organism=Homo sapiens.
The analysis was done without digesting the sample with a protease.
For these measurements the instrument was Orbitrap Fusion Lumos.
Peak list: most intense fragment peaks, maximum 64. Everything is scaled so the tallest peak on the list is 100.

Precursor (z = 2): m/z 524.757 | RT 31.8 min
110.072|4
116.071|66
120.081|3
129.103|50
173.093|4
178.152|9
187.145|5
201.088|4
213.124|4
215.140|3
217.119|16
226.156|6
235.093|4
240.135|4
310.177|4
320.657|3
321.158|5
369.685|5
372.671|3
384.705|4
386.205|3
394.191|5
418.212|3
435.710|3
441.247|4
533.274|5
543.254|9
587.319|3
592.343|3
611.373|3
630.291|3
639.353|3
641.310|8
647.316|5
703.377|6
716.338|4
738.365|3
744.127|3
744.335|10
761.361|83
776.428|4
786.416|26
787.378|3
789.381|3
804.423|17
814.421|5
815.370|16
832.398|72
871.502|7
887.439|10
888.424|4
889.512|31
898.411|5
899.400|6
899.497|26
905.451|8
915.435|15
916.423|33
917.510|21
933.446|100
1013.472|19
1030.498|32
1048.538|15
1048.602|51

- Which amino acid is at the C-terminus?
  Proline, symbol P.

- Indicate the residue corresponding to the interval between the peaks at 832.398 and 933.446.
  Observed difference: 101.048. Matching residue: threonine (T). Residue mass: 101.048.

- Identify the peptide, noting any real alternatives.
  KEQFNNATP
Estimated probability: 0.99

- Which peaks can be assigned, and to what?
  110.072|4 [unassigned]
116.071|66 [y1]
120.081|3 [F immonium]
129.103|50 [unassigned]
173.093|4 [internal-AT]
178.152|9 [unassigned]
187.145|5 [unassigned]
201.088|4 [unassigned]
213.124|4 [unassigned]
215.140|3 [unassigned]
217.119|16 [y2]
226.156|6 [unassigned]
235.093|4 [unassigned]
240.135|4 [b2-H2O]
310.177|4 [unassigned]
320.657|3 [unassigned]
321.158|5 [unassigned]
369.685|5 [unassigned]
372.671|3 [b6-NH3++]
384.705|4 [unassigned]
386.205|3 [b3]
394.191|5 [unassigned]
418.212|3 [unassigned]
435.710|3 [unassigned]
441.247|4 [unassigned]
533.274|5 [b4]
543.254|9 [unassigned]
587.319|3 [unassigned]
592.343|3 [unassigned]
611.373|3 [unassigned]
630.291|3 [b5-NH3]
639.353|3 [unassigned]
641.310|8 [unassigned]
647.316|5 [b5]
703.377|6 [unassigned]
716.338|4 [unassigned]
738.365|3 [unassigned]
744.127|3 [unassigned]
744.335|10 [b6-NH3]
761.361|83 [b6]
776.428|4 [unassigned]
786.416|26 [unassigned]
787.378|3 [unassigned]
789.381|3 [unassigned]
804.423|17 [unassigned]
814.421|5 [unassigned]
815.370|16 [b7-NH3]
832.398|72 [b7]
871.502|7 [unassigned]
887.439|10 [unassigned]
888.424|4 [unassigned]
889.512|31 [unassigned]
898.411|5 [unassigned]
899.400|6 [unassigned]
899.497|26 [unassigned]
905.451|8 [a8]
915.435|15 [b8-H2O]
916.423|33 [b8-NH3]
917.510|21 [unassigned]
933.446|100 [b8]
1013.472|19 [unassigned]
1030.498|32 [unassigned]
1048.538|15 [unassigned]
1048.602|51 [unassigned]